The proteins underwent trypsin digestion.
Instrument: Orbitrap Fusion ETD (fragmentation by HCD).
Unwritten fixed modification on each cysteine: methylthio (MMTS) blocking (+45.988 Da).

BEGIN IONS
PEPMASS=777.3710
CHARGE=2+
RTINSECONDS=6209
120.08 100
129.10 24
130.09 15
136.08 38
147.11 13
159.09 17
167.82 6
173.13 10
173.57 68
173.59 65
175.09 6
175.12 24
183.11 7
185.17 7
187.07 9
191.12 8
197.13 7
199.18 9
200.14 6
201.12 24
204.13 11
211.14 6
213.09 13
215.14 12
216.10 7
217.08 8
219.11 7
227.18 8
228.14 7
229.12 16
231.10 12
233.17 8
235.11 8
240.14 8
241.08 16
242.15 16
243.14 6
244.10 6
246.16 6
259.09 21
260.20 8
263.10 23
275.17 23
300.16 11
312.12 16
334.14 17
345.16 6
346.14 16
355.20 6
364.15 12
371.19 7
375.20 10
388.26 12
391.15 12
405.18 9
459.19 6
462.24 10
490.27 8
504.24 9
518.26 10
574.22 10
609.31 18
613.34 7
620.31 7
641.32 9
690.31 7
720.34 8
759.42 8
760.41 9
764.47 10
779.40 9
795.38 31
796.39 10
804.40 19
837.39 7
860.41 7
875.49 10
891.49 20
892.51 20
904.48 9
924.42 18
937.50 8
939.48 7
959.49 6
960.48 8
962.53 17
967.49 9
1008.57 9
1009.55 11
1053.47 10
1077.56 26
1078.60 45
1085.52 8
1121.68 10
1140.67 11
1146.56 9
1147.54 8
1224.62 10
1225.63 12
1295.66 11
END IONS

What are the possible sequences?
EEAFDAICQLIAGK (confident, 99%)

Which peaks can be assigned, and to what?
- 120.08: immonium F
- 1077.56: y10
- 129.10: y1-H2O
- 275.17: y3
- 259.09: b2
- 891.49: y8
- 334.14: int. AFD
- 962.53: y9
- 241.08: b2-H2O
- 312.12: b3-H2O
- 242.15: int. IAG
- 130.09: y1-NH3
- 147.11: y1
- 388.26: y4
- 391.15: int. ICQ
- 231.10: a2
- 1225.63: y11+i
- 300.16: int. DAI
- 204.13: y2
- 1295.66: y12
- 1224.62: y11
- 574.22: b5-H2O
- 405.18: int. AFDA
- 504.24: int. ICQL
- 459.19: b4-H2O
Another precursor seems to contribute: AFVHWYVGEGMEEGEFSEAR (3+, m/z 777.35): y1 175.12, b2 219.11, y2 246.16, y3 375.20, y4 462.24, b5 641.32, b8 960.48